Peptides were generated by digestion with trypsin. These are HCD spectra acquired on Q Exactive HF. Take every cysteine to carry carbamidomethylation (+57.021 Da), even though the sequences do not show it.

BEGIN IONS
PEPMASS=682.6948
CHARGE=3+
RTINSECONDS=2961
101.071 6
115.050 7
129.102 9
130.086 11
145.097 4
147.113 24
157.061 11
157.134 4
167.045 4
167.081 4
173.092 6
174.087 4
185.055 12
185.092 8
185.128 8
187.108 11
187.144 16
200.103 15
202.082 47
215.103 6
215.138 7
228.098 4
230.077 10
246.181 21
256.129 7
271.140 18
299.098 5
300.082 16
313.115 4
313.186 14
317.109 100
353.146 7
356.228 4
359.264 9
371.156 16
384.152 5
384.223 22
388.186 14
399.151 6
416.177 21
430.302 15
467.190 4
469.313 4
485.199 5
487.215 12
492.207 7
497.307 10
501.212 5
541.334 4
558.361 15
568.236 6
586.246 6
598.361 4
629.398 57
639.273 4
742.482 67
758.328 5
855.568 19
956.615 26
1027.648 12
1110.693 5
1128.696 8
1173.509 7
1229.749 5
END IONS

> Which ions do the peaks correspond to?
147.113 (y1) | 246.181 (y2) | 359.264 (y3) | 430.302 (y4) | 558.361 (y5) | 629.398 (y6) | 742.482 (y7) | 855.568 (y8) | 956.615 (y9) | 1027.648 (y10) | 1128.696 (y11) | 1229.749 (y12) | 202.082 (b2) | 317.109 (b3) | 416.177 (b4) | 487.215 (b5) | 129.102 (y1-18) | 130.086 (y1-17) | 541.334 (y5-17) | 1110.693 (y11-18) | 185.055 (b2-17) | 299.098 (b3-18) | 300.082 (b3-17) | 399.151 (b4-17) | 1173.509 (b13-18) | 174.087 (a2) | 388.186 (a4) | 145.097 (int TA-28) | 157.134 (int LA-28) | 173.092 (int TA) | 185.128 (int LA) | 187.108 (int DV-28) | 187.144 (int TI-28) | 200.103 (int AQ) | 215.103 (int DV) | 215.138 (int TI) | 230.077 (int ND) | 271.140 (int AQA) | 313.186 (int LAQ) | 384.223 (int LAQA) | 101.071 (Imm-Q)

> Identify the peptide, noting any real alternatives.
{"SNDVAGDGTTTATILAQAIVK": "almost certain"}

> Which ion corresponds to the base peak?
The m/z 317.109 peak is b3, meaning the first 3 residues (SND), charge 1+.